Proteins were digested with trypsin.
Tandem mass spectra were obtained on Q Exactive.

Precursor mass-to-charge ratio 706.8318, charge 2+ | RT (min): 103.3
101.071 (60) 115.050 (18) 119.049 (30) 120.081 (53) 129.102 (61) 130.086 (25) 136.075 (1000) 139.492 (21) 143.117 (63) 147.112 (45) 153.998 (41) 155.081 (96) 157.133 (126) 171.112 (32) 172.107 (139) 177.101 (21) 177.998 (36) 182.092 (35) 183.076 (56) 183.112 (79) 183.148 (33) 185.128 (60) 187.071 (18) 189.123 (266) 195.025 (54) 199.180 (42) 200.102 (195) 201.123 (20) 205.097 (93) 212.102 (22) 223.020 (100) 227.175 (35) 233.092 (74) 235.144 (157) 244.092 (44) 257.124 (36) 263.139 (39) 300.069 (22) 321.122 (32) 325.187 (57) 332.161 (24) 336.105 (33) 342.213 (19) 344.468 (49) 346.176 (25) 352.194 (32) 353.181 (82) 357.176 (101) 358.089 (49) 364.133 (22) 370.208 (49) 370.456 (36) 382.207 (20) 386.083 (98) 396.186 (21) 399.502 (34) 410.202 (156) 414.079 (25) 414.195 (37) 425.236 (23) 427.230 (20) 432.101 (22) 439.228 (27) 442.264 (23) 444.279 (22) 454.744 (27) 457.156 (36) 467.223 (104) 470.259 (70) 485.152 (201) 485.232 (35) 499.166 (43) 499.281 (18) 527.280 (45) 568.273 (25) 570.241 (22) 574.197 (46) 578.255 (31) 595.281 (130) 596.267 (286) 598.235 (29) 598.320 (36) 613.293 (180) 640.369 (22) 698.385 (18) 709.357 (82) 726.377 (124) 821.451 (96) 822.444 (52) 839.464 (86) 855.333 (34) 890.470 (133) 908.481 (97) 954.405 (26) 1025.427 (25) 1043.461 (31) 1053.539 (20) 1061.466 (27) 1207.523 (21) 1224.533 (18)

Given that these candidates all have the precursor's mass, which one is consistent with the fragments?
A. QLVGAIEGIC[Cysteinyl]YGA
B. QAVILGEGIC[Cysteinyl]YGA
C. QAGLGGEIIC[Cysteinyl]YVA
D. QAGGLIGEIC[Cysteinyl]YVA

Choice C, QAGLGGEIIC[Cysteinyl]YVA.

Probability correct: 90%
Peak annotations: a1 (101.071), internal-GG (115.050), imm Y (136.075), y2-H2O (171.112), a2 (172.107), b2-H2O (182.092), b2-NH3 (183.076), internal-GE (187.071), y2 (189.123), internal-II-CO (199.180), b2 (200.102), internal-II (227.175), internal-YV-CO (235.144), internal-GGE (244.092), b3 (257.124), internal-YV (263.139), internal-IC[Cysteinyl] (336.105), a4 (342.213), b4-H2O (352.194), b4-NH3 (353.181), internal-LGGE (357.176), internal-C[Cysteinyl]Y-CO (358.089), b4 (370.208), internal-C[Cysteinyl]Y (386.083), b5-NH3 (410.202), b5 (427.230), b6-NH3 (467.223), internal-C[Cysteinyl]YV (485.152), internal-IC[Cysteinyl]Y (499.166), y4 (574.197), b7-H2O (595.281), b7-NH3 (596.267), internal-IC[Cysteinyl]YV (598.235), b7 (613.293), a8 (698.385), b8-NH3 (709.357), b8 (726.377), b9-H2O (821.451), b9-NH3 (822.444), b9 (839.464), y9-H2O (1025.427), y9 (1043.461), b10 (1061.466), b11-NH3 (1207.523), b11 (1224.533)